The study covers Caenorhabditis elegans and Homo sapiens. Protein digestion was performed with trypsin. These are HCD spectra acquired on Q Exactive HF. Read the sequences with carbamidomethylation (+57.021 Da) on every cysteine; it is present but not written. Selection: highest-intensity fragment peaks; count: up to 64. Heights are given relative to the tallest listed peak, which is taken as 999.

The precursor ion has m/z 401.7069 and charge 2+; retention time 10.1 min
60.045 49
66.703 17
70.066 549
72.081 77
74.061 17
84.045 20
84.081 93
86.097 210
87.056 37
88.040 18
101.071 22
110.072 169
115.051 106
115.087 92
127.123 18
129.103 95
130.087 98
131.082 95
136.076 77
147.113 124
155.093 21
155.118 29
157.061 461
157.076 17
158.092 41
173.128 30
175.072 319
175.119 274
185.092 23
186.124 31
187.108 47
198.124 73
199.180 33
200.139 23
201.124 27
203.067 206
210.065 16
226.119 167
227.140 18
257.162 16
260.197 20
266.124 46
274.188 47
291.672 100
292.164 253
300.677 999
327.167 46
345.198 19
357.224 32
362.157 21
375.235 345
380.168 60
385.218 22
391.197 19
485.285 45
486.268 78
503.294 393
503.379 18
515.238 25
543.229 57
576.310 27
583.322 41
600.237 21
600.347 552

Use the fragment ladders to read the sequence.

Precursor neutral mass is 801.399 Da (m/z 401.7069, charge state 2+).

The y-ion series, read from the C-terminus, with a start of 19.018 (water plus a proton):
y1 175.119: +156.101 = R
y2 274.188: +99.069 = V
y3 375.235: +101.047 = T
y4 503.294: +128.059 = Q
y5 600.347: +97.053 = P
Remainder from the last y ion to MH+: 202.06 = possibly A + M, or D + S (order not shown)

Reading, N- to C-terminus: {202.06}PQTVR (unresolved stretches are given as masses).

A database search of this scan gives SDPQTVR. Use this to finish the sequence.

SD weighs 202.059, for the gap of 202.06.
The whole peptide comes to 801.398 Da, against 801.399 measured.

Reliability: 99%
Ion assignments:
y1: 175.119
y2: 274.188
y3: 375.235
y4: 503.294
y5: 600.347
y5^2: 300.677
b2: 203.067
y1-NH3: 158.092
y2-NH3: 257.162
y3-H2O: 357.224
y4-H2O: 485.285
y4-NH3: 486.268
y5-NH3: 583.322
y5-H2O^2: 291.672
y5-NH3^2: 292.164
a1: 60.045
a2: 175.072
internal-TV-CO: 173.128
internal-PQ-CO: 198.124
internal-TV: 201.124
internal-PQ: 226.119
internal-PQT: 327.167
imm P: 70.066
imm V: 72.081
imm T: 74.061
imm Q-NH3: 84.045
imm D: 88.040
imm Q: 101.071